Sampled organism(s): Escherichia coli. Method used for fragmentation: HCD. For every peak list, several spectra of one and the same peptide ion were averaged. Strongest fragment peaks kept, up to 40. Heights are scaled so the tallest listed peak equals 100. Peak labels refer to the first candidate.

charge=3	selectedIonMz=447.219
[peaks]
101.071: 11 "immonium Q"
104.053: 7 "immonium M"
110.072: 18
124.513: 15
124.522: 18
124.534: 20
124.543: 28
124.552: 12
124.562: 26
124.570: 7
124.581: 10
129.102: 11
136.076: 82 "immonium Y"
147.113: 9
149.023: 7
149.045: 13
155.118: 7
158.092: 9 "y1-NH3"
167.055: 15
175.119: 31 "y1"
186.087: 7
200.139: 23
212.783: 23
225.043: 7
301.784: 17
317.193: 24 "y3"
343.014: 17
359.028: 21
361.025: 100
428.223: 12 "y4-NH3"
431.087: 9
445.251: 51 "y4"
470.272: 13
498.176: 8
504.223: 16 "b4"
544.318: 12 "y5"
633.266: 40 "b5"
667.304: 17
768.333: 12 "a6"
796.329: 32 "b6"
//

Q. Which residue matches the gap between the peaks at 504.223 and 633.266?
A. The gap amounts to 129.043; the matching residue is glutamate (E) at residue mass 129.043.

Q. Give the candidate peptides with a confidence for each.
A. MRTDEYVQAAR (prob. 99%)